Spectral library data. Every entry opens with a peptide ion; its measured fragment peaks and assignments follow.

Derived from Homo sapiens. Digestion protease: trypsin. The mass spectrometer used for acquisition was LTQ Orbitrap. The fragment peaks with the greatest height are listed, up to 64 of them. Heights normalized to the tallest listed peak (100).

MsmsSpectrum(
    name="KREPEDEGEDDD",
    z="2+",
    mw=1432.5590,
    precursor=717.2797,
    mz=np.array([102.0480, 134.0479, 185.0572, 187.0541, 203.0500, 227.0592, 231.0487, 241.0904, 245.0681, 249.0572, 259.1000, 268.1682, 285.2018, 298.1000, 302.0999, 342.1055, 346.0947, 364.0986, 369.6694, 378.1972, 386.2516, 414.2452, 417.1145, 428.7031, 442.7119, 462.2034, 499.2585, 511.2885, 521.7393, 526.7452, 529.2052, 532.1495, 535.7461, 559.7158, 575.7388, 584.2396, 586.2487, 593.2459, 612.3428, 627.3187, 640.3376, 650.7545, 657.3533, 659.7595, 688.3607, 708.2827, 738.3382, 755.3646, 799.3590, 824.9103, 856.3986, 867.3832, 884.4026, 914.3812, 923.4020, 941.4213, 1025.4388, 1042.4503, 1043.4102, 1053.4406, 1070.4586, 1103.4357, 1172.4512, 1185.4694]),
    intensity=np.array([4, 5, 4, 6, 4, 4, 15, 4, 15, 7, 3, 3, 5, 3, 8, 5, 3, 4, 3, 12, 6, 14, 6, 4, 7, 6, 3, 4, 10, 5, 3, 3, 24, 9, 3, 7, 3, 41, 10, 5, 36, 29, 4, 4, 11, 4, 23, 100, 18, 4, 9, 7, 45, 36, 8, 40, 5, 47, 9, 13, 67, 6, 21, 33]),
    ann=["", "", "", "", "", "", "", "", "", "", "", "", "b2", "", "", "", "y3-H2O", "y3", "b6-NH3++", "", "a3", "b3", "", "", "b7++", "b8-H2O++", "", "b4", "", "b9-H2O++", "", "y5-H2O", "b9++", "", "", "b10-H2O++", "", "b10++", "a5", "", "b5", "b11++", "", "", "", "parent-H2O++", "b6-NH3", "b6", "", "", "", "b7-NH3", "b7", "", "b8-H2O", "b8", "", "", "", "b9-NH3", "b9", "", "", ""]
)
Confidence in the match: 99%

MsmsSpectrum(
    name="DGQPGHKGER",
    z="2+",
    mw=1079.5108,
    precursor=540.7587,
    mz=np.array([84.0528, 101.0489, 110.0501, 173.0437, 175.0975, 190.0977, 256.5000, 283.1000, 301.0500, 313.6577, 342.1862, 357.9504, 361.1870, 367.7998, 370.9324, 375.1688, 390.7004, 421.1911, 446.2177, 489.2683, 521.7900, 524.1909, 626.3340, 683.3473, 749.3513, 780.4003]),
    intensity=np.array([1, 2, 2, 3, 3, 5, 1, 2, 5, 6, 2, 2, 6, 2, 5, 2, 40, 3, 4, 7, 6, 3, 7, 11, 7, 100]),
    ann=["", "", "", "", "", "", "", "b3-H2O", "", "", "y6++", "", "y3", "", "", "", "y7++", "", "y8-NH3++", "y4", "", "", "y5", "y6", "", "y7"]
)
Confidence in the match: 99%